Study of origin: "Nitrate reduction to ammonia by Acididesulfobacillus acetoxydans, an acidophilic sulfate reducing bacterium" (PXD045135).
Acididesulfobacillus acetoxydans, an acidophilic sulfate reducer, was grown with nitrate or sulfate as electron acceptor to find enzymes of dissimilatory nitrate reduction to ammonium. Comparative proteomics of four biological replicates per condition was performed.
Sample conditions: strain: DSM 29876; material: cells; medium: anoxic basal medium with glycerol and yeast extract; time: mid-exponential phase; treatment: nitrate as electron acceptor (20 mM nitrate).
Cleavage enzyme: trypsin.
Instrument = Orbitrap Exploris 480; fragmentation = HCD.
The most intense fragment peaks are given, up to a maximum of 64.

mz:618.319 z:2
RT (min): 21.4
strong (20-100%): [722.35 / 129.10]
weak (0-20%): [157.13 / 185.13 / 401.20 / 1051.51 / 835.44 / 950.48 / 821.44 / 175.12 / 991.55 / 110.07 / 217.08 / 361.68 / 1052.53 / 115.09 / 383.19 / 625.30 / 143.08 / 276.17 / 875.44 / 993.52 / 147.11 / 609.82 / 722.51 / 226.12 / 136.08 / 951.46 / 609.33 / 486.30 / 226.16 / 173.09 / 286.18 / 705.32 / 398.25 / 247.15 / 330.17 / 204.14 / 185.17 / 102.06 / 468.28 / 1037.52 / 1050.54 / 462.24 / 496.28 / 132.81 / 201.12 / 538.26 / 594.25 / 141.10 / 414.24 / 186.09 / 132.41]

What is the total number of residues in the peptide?
It has 11 residues.

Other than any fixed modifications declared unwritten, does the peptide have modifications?
The answer is no.

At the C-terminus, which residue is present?
Arginine, written R.

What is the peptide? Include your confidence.
ALTDIPYGETR
Estimated confidence: 99%

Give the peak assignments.
mz,ion
722.35,y6
157.13,a2
185.13,b2
401.20,b4
1051.51,y9
835.44,y7
950.48,y8
175.12,y1
217.08,int(TD)
361.68,y6²⁺
383.19,b4-H2O
625.30,y5
276.17,y2
609.82,prec-NH3²⁺
136.08,imm. Y
609.33,prec-H2O²⁺
286.18,b3
705.32,y6-NH3
102.06,imm. E
462.24,y4
496.28,b5-H2O

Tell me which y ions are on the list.
y1, y2, y4, y5, y6, y7, y8 and y9.

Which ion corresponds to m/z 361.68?
Peak at m/z 361.68, assigned y6²⁺: the last 6 residues (PYGETR), charge 2+.

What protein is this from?
Methylated-DNA--protein-cysteine methyltransferase (DEACI_1070, A0A8S0XVN8), residues 319 to 329.